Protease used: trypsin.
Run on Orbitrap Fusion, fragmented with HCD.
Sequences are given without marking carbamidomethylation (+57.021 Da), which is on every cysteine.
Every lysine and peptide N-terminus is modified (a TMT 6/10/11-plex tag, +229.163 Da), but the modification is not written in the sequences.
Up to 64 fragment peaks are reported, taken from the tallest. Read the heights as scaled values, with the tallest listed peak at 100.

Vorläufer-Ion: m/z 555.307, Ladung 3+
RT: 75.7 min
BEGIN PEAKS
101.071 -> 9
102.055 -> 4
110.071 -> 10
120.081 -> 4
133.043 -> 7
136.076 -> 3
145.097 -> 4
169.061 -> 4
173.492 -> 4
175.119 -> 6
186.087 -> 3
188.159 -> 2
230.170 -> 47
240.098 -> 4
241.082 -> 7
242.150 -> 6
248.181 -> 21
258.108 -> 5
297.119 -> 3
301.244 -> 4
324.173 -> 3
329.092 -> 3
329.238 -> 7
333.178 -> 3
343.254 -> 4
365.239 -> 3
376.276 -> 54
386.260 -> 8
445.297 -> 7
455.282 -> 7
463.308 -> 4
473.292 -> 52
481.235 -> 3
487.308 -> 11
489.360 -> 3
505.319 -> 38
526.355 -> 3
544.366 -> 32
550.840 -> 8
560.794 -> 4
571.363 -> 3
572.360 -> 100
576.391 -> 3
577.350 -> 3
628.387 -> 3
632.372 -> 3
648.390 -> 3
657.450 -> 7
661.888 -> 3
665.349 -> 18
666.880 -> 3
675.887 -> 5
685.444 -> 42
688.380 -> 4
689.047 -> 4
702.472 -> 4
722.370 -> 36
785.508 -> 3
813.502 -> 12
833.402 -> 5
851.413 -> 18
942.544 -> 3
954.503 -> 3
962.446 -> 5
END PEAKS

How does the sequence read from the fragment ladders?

A precursor at m/z 555.307 with charge 3+ means a neutral mass of 1662.899 Da.

y series, C-terminal residue first, counted from water plus a proton (19.018):
y1 376.276: +357.258 = K(+229.16)
y2 505.319: +129.043 = E
y3 665.349: +160.030 = C(+57.02)
y4 722.370: +57.021 = G
y5 851.413: +129.043 = E
Taking the last y ion from MH+ leaves 812.49 = an unassigned stretch

Stepping through the b ions from the N-terminus, beginning from a proton (1.007):
b1 329.238: +328.231 = V with the terminal +229.16
b2 386.260: +57.022 = G
b3 473.292: +87.032 = S
b4 572.360: +99.068 = V
b5 685.444: +113.084 = L/I
b6 813.502: +128.058 = Q
b7 942.544: +129.042 = E

Peptide: VGSVLQEGCEK | calculated mass: 1662.902 Da. These steps cannot tell L from I.

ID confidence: very high
Matched peaks: immonium Q 101.071 | immonium E 102.055 | immonium C(cam) 133.043 | cleaved tag 230.170 | int. QE-H2O 240.098 | int. LQ 242.150 | int. QE 258.108 | a1 301.244 | y3-H2O(2+) 324.173 | b1 329.238 | y3(2+) 333.178 | y1 376.276 | b2 386.260 | a3 445.297 | b3-H2O 455.282 | b3 473.292 | y6-H2O(2+) 481.235 | y2-H2O 487.308 | y2 505.319 | a4 544.366 | b4 572.360 | a5 657.450 | y3 665.349 | b5 685.444 | y4 722.370 | a6 785.508 | b6 813.502 | y5-H2O 833.402 | y5 851.413 | b7 942.544 | y6-NH3 962.446